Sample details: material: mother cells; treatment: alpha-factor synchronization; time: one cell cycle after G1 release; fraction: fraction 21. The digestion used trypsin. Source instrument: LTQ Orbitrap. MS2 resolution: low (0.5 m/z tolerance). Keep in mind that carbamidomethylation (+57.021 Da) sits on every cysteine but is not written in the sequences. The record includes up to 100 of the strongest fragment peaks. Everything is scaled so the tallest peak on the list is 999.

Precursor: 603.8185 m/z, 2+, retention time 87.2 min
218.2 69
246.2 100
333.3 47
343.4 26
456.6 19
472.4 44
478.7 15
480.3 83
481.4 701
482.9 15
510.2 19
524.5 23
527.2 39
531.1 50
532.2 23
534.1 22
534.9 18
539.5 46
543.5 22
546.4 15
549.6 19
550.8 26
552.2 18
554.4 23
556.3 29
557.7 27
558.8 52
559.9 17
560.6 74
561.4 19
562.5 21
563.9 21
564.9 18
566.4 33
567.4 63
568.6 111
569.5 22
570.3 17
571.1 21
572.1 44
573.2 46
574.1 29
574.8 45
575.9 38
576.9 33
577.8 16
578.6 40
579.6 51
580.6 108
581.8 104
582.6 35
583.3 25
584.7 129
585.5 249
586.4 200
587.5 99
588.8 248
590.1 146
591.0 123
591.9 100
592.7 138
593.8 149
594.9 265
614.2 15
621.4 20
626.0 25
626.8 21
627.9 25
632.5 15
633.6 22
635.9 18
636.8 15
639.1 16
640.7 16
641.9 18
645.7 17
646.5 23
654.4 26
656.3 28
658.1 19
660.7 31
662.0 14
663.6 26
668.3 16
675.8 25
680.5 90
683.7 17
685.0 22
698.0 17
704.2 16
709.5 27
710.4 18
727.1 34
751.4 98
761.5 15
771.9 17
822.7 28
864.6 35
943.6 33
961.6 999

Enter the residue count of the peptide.
The peptide has 11 residues.

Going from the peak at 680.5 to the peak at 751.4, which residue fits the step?
It works out to 70.9, which fits alanine (A) (residue mass 71.0).

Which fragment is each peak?
961.6: y9, 481.4: y9^2+, 594.9: p-H2O^2+, 246.2: b2, 751.4: y7, 680.5: y6, 480.3: y4, 218.2: a2, 333.3: y3, 864.6: y8, 943.6: y9-H2O, 709.5: b7-H2O, 343.4: b3

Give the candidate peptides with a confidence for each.
NMPIASIFGTR - 0.99